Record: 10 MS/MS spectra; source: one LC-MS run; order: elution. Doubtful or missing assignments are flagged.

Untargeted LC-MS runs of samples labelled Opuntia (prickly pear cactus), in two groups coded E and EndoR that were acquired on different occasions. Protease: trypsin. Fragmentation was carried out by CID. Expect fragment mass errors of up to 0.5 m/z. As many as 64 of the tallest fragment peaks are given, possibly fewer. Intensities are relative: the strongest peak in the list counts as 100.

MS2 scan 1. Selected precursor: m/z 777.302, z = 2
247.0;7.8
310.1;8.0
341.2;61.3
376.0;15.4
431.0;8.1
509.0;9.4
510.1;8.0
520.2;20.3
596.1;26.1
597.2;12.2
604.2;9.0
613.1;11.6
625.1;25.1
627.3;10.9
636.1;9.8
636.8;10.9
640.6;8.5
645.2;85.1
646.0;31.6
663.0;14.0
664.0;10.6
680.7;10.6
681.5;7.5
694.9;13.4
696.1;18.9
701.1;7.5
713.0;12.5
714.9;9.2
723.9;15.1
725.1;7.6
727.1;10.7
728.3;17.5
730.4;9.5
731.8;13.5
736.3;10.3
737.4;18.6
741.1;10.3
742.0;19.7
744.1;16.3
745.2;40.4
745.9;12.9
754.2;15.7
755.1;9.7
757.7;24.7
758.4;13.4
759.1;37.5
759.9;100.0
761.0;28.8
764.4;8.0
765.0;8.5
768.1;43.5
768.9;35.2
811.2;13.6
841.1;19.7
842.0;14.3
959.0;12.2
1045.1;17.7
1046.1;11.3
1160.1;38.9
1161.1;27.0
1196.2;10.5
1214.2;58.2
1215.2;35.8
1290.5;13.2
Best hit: YTEN(+0.98)GM(+15.99)SEDEAYK - secure, 99%
Labelled peaks:
- 645.2: y11²⁺
- 768.1: precursor-H2O²⁺
- 1160.1: y10
- 1161.1: y10 isotope
- 625.1: y5
- 841.1: y7
- 696.1: b6-NH3 or y12²⁺
- 1045.1: y9
- 754.2: y6
- 376.0: b3-H2O
- 713.0: b6
- 1046.1: y9 isotope
- 755.1: y6 isotope
- 509.0: b4
- 310.1: y2
- 247.0: b2-H2O

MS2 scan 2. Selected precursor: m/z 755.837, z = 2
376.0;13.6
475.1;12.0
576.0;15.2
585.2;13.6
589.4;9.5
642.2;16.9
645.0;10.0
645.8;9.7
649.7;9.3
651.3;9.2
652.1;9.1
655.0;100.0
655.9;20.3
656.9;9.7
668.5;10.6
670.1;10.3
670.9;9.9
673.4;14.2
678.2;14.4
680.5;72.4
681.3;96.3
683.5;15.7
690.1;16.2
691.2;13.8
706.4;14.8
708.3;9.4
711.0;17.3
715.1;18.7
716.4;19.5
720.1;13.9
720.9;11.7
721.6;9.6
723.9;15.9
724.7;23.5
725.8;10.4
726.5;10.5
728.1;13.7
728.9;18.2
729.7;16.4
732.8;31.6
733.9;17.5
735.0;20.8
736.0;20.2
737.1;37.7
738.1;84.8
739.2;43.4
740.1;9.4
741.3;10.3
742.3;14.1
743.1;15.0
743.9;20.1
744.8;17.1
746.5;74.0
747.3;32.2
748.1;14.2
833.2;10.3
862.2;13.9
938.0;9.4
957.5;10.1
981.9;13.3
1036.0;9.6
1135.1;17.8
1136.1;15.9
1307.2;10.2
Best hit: no confident match

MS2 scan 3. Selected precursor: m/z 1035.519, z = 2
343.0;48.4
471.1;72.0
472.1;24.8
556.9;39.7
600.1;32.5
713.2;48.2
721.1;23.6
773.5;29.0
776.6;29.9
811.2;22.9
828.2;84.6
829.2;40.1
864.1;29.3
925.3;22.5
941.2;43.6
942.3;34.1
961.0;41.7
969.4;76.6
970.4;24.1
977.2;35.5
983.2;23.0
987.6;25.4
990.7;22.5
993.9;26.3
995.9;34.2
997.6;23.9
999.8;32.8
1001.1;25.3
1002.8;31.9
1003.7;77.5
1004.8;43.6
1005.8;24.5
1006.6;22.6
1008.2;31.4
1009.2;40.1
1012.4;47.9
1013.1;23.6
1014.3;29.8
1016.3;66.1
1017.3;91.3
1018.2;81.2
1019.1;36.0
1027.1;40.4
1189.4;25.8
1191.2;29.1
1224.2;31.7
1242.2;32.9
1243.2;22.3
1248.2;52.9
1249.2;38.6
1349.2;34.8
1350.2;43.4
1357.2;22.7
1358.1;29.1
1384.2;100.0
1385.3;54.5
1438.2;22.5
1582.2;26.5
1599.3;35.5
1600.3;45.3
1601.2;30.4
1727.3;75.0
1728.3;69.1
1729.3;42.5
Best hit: VEELSYTGSYLDIEKPIN - secure, 99%
Cleavage: one end was not made by the enzyme
Labelled peaks:
- 828.2: y7
- 969.4: b17²⁺
- 471.1: y4 or b4
- 1248.2: y11
- 343.0: y3
- 713.2: y6
- 941.2: y8
- 829.2: y7 isotope
- 1249.2: y11 isotope
- 600.1: y5
- 1191.2: y10
- 721.1: b6
- 811.2: y7-NH3
- 1357.2: b12

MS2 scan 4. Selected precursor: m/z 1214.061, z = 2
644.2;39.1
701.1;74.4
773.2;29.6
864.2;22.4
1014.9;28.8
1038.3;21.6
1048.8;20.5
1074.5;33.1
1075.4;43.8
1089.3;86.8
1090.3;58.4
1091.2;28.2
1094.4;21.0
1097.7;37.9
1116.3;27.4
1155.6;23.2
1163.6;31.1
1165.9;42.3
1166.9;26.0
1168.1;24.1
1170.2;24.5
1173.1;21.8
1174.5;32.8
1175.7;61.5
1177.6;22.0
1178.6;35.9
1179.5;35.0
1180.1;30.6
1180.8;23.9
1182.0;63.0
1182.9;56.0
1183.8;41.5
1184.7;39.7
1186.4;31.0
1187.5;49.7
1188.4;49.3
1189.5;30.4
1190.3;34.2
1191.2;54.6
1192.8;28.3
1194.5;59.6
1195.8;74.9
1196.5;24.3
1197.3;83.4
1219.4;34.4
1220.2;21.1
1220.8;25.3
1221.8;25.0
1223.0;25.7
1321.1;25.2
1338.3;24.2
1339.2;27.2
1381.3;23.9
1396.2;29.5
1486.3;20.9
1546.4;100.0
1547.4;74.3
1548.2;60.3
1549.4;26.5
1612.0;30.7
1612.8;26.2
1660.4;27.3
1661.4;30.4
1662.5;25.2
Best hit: ANEYASMNPNFVGC(+57.02)VEN(+0.98)ALGIR - uncertain, 60%; none of these - uncertain, 40%
Labelled peaks:
- 1546.4: y14
- 1089.3: y10
- 1547.4: y14 isotope
- 1090.3: y10 isotope
- 1188.4: y11
- 644.2: y6
- 1178.6: y21²⁺
- 1189.5: y11 isotope
- 773.2: y7
- 1338.3: b12
- 864.2: b8-NH3

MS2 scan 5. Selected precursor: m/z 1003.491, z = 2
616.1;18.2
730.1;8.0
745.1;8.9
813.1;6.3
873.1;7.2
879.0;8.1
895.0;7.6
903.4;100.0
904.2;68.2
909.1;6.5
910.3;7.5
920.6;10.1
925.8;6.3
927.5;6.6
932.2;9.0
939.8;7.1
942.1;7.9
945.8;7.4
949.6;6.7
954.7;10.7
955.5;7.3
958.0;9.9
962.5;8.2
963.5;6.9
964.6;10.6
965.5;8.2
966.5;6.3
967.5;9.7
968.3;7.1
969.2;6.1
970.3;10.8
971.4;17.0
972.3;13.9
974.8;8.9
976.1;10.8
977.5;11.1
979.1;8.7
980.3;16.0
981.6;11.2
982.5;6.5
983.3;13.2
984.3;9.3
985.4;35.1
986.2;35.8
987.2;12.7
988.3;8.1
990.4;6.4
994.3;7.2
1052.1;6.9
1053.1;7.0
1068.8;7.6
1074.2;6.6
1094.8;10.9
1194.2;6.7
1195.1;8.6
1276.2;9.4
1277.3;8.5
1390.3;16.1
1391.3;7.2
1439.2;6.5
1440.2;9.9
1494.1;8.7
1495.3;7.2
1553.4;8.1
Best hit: AEPGVLYTTSNWAEIHAF - probable, 95%
Cleavage: one end was not made by the enzyme
Labelled peaks:
- 903.4: y16²⁺
- 616.1: y5
- 1390.3: b13
- 1276.2: y11
- 932.2: b9
- 1277.3: y11 isotope
- 730.1: b7
- 873.1: y7
- 994.3: precursor-H2O²⁺
- 1391.3: b13 isotope
- 1074.2: y9
- 813.1: b8-H2O

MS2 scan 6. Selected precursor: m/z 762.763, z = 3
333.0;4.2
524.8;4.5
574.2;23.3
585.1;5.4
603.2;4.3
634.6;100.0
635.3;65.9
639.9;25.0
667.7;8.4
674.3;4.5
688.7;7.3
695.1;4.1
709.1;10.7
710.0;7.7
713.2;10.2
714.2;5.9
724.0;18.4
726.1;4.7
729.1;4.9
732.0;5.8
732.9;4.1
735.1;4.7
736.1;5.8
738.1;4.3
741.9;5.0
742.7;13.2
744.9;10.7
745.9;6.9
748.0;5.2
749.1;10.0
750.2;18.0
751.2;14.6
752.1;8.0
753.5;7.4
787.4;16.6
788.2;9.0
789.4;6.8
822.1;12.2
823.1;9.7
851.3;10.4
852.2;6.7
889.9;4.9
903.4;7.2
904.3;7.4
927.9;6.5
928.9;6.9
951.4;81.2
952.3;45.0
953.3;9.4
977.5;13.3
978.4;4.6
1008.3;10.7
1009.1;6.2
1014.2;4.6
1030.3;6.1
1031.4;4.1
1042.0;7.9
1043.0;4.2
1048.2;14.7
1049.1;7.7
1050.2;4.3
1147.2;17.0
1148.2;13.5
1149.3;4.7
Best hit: IIASSIQPLQNLSVLNYVEGK - probable, 90%
Cleavage: one end was not made by the enzyme
Labelled peaks:
- 951.4: y17²⁺
- 639.9: b12²⁺
- 574.2: b11-H2O²⁺
- 724.0: b14-H2O²⁺
- 787.4: y14²⁺
- 977.5: b18²⁺
- 822.1: y7
- 709.1: y6
- 1008.3: y9
- 851.3: y15²⁺
- 713.2: b7
- 1042.0: b19²⁺
- 903.4: y8-H2O
- 927.9: b17²⁺
- 1009.1: y9 isotope
- 1030.3: y19²⁺
- 714.2: b7 isotope
- 585.1: b6
- 333.0: y3

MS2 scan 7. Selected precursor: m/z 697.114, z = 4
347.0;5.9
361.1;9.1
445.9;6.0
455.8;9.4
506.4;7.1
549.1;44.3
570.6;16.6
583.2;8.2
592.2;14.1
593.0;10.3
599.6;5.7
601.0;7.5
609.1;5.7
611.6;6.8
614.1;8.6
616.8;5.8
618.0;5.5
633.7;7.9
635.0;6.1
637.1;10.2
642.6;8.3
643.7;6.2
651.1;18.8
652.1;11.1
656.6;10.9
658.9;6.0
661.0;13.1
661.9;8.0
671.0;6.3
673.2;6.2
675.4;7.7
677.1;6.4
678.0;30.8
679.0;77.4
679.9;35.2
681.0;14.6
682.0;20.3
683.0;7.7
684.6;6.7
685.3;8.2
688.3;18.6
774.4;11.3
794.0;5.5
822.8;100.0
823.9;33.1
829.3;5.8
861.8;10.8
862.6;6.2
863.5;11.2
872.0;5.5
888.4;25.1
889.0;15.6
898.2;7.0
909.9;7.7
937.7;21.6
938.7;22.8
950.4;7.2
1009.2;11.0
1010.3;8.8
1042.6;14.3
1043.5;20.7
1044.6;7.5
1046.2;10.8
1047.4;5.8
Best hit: TVGDDIVPLVMPFIEENITKPDWR via the M+1 peak - favoured, 80%; none of these - outside chance, 20%
Labelled peaks:
- 822.8: y13²⁺
- 549.1: y13³⁺
- 888.4: y14²⁺
- 1043.5: y17²⁺
- 1042.6: b19²⁺
- 774.4: y12²⁺
- 361.1: y2
- 583.2: b6-H2O

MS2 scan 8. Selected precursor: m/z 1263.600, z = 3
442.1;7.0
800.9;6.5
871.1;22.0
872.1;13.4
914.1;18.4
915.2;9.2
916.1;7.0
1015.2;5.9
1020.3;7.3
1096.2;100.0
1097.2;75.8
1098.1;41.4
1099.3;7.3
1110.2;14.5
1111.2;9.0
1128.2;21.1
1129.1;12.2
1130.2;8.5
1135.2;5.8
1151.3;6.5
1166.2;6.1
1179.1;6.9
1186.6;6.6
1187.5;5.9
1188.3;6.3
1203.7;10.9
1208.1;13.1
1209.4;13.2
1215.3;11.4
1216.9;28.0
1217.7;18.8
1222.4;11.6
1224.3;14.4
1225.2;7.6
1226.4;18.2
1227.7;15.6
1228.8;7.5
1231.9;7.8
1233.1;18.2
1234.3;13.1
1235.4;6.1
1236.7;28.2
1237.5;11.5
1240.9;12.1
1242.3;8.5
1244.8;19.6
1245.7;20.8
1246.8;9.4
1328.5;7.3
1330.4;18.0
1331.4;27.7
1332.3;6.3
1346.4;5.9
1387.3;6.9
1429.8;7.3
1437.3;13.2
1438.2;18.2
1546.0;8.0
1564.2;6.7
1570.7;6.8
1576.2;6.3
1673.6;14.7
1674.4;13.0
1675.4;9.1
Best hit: SDPAAPVYITIGDGGNLEGLVYEMTQPQPDYSAYR via the M+1 peak - probable, 90%
Labelled peaks:
- 1096.2: y9
- 1097.2: y9 isotope
- 871.1: y7
- 1128.2: b11
- 1244.8: y22²⁺
- 914.1: b9 or b19²⁺
- 1330.4: y24²⁺
- 1673.6: y30²⁺
- 1110.2: b11-H2O
- 1224.3: y10
- 872.1: y7 isotope
- 1437.3: y26²⁺
- 1129.1: b11 isotope
- 1111.2: b11-H2O isotope
- 1231.9: b24²⁺
- 1225.2: y10 isotope
- 1020.3: b21²⁺
- 442.1: b5
- 800.9: b8
- 1166.2: b23²⁺
- 1015.2: b10
- 1346.4: b26²⁺

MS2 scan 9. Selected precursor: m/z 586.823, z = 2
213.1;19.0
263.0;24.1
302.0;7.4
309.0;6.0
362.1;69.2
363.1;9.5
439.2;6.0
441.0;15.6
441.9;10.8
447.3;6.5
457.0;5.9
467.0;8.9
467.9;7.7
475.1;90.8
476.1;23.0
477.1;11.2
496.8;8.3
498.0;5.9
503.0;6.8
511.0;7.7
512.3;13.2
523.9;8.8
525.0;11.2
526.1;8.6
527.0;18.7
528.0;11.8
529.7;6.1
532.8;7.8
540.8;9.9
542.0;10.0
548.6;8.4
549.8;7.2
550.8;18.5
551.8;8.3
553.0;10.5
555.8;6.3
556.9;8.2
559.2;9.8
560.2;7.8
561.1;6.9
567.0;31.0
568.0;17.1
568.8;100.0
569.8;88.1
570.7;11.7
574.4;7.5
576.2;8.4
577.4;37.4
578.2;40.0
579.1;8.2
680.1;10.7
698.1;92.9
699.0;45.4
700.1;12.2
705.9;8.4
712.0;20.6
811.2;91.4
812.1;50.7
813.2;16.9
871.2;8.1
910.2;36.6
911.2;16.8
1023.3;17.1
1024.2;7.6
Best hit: AETPWLIVLM - secure, 98%
Cleavage: one end was not made by the enzyme
Labelled peaks:
- 698.1: b6
- 811.2: b7
- 475.1: y4
- 362.1: y3
- 812.1: b7 isotope
- 699.0: b6 isotope
- 577.4: precursor-H2O²⁺
- 910.2: b8
- 567.0: b5-H2O
- 263.0: y2
- 476.1: y4 isotope
- 1023.3: b9
- 911.2: b8 isotope
- 680.1: b6-H2O
- 363.1: y3 isotope
- 871.2: y7
- 1024.2: b9 isotope
- 302.0: b3
- 457.0: y4-H2O

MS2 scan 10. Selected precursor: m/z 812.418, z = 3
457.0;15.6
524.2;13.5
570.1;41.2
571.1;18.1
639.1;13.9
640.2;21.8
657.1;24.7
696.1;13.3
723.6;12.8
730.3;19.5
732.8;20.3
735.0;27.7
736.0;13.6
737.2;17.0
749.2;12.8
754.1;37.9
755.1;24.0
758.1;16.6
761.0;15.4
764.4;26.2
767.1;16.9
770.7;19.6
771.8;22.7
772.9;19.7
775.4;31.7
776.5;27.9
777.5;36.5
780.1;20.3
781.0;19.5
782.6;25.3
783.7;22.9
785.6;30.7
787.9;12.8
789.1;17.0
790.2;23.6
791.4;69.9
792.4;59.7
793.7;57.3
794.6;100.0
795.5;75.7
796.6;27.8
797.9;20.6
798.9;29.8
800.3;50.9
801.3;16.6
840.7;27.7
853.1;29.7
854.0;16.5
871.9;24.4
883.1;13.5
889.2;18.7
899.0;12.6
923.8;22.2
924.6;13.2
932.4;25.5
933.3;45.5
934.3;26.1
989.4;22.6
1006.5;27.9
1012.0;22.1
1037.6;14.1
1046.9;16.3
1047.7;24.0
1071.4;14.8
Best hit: DLLDISPTLTEAAGAIIDDSFTR via the M+1 peak - uncertain, 60%; none of these - uncertain, 40%
Labelled peaks:
- 791.4: b16²⁺
- 933.3: y18²⁺
- 570.1: b5
- 754.1: b7
- 853.1: y7
- 1006.5: b20²⁺
- 840.7: y16²⁺
- 657.1: b6
- 755.1: b7 isotope
- 790.2: y15²⁺
- 989.4: y19²⁺
- 889.2: y17²⁺
- 571.1: b5 isotope
- 854.0: y7 isotope
- 1046.9: y20²⁺
- 457.0: b4
- 639.1: b6-H2O